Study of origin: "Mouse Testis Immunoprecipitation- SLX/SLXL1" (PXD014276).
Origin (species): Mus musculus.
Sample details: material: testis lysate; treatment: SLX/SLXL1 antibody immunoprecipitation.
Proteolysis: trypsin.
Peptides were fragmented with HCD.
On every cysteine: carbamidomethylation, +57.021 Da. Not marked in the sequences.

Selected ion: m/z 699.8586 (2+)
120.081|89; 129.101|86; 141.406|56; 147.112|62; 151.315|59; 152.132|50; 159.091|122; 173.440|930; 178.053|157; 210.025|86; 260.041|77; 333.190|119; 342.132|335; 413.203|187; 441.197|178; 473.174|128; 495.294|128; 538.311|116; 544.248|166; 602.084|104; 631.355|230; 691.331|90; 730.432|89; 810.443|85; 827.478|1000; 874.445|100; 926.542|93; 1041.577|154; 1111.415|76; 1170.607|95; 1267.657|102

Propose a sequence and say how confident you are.
MPEDVPVGLQWK
Assignment confidence: 99%

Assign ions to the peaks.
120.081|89 unknown; 129.101|86 y1-H2O; 141.406|56 unknown; 147.112|62 y1; 151.315|59 unknown; 152.132|50 unknown; 159.091|122 W immonium; 173.440|930 unknown; 178.053|157 unknown; 210.025|86 unknown; 260.041|77 unknown; 333.190|119 y2; 342.132|335 unknown; 413.203|187 unknown; 441.197|178 int(PEDV); 473.174|128 b4; 495.294|128 int(PVGLQ); 538.311|116 unknown; 544.248|166 unknown; 602.084|104 unknown; 631.355|230 y5; 691.331|90 unknown; 730.432|89 y6; 810.443|85 y7-NH3; 827.478|1000 y7; 874.445|100 unknown; 926.542|93 y8; 1041.577|154 y9; 1111.415|76 unknown; 1170.607|95 y10; 1267.657|102 y11

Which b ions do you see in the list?
b4.

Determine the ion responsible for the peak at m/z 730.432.
You are looking at y6 at m/z 730.432, which corresponds to the last 6 residues (VGLQWK), charge 1+.